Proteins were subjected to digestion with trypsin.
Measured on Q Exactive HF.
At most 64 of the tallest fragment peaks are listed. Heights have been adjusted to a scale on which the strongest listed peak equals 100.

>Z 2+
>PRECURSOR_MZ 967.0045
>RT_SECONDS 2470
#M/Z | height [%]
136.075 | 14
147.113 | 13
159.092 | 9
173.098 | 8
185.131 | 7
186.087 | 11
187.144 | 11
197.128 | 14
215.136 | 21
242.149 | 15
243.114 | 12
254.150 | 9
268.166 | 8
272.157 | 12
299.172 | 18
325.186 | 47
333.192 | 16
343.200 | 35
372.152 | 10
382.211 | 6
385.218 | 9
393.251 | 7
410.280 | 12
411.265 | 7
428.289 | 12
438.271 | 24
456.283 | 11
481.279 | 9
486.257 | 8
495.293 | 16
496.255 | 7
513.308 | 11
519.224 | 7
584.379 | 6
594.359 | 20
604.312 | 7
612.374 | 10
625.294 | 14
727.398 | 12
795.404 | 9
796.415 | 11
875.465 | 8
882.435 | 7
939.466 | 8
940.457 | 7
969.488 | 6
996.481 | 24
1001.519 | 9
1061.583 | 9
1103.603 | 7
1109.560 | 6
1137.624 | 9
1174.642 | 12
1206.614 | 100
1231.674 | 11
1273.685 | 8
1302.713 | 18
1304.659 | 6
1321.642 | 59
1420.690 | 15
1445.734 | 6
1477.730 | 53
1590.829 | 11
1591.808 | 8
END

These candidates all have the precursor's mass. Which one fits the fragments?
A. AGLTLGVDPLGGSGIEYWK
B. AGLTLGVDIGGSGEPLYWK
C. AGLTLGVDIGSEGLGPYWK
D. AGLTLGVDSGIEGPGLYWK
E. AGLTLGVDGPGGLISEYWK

AGLTLGVDPLGGSGIEYWK (A).

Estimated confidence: confident
Fragment matches:
  136.075 Imm-Y
  147.113 y1
  159.092 Imm-W
  242.149 b3
  268.166 PLG internal
  325.186 b4-H2O
  333.192 y2
  343.200 b4
  428.289 a5
  438.271 b5-H2O
  456.283 b5
  495.293 b6-H2O
  496.255 y3
  513.308 b6
  584.379 a7
  594.359 b7-H2O
  612.374 b7
  625.294 y4
  727.398 b8
  795.404 y6
  882.435 y7
  939.466 y8
  996.481 y9
  1109.560 y10
  1206.614 y11
  1321.642 y12
  1477.730 y14
  1590.829 y15